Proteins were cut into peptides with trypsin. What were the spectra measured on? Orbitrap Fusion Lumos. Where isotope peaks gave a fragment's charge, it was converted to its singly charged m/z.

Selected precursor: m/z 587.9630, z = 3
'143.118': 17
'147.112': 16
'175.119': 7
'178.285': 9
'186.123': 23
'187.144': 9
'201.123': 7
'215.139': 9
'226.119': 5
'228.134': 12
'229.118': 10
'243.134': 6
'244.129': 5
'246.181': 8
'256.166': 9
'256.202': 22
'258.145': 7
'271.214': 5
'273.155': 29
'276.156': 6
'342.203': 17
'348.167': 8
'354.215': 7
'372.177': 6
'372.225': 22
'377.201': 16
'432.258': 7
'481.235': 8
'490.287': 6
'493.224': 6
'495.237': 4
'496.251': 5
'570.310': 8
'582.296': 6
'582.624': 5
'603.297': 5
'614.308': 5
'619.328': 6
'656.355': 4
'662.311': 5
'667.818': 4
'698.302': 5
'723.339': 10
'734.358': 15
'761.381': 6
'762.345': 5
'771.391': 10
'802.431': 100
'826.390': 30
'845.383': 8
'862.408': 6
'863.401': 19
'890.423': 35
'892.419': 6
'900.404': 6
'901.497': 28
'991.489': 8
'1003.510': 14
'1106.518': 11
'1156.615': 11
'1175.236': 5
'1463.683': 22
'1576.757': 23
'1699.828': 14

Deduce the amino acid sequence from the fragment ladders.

With m/z 587.9630 and charge 3+, the precursor has a neutral mass of 1760.867 Da.

From the C-terminus, the y series, with water plus one proton (19.018) as its origin:
y1 147.112: +128.094 = K
y2 276.156: +129.044 = E
y3 377.201: +101.045 = T
y4 490.287: +113.086 = L/I
y5 619.328: +129.041 = E
y6 734.358: +115.030 = D
y7 863.401: +129.043 = E
y8 991.489: +128.088 = K
y9 1106.518: +115.029 = D
y? 1463.683: +357.165 = a gap, left open
y? 1576.757: +113.074 = L/I
Subtract the last y ion from the whole peptide (MH+): 185.12 = K with the terminal +57.02

b ions: N-terminus first, starting mass one proton (1.007):
b1 186.123: +185.116 = K with the terminal +57.02
b? 656.355: +470.232 = a gap, left open
b? 771.391: +115.036 = D

Combined: [Carbamidomethyl]-KL(357.165 Da)DKEDELTEK. These steps give only the mass of each gap. L stands for leucine or isoleucine, which have the same mass.

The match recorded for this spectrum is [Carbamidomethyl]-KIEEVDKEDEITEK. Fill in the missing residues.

EEV weighs 357.154, for the gap of 357.165.
Peptide mass: 1760.868 Da (calculated).

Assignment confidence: 85%
Fragment ions:
ion	m/z
y1	147.112
b1	186.123
y2-H2O	258.145
a2	271.214
y2	276.156
int. IEE	372.177
y3	377.201
y4	490.287
y8(2+)	496.251
parent-NH3(3+)	582.296
y10(2+)	603.297
y5	619.328
b5	656.355
y11(2+)	667.818
y12-H2O(2+)	723.339
y6	734.358
b6	771.391
y7-H2O	845.383
y7	863.401
y8	991.489
y9	1106.518
y12	1463.683
y13	1576.757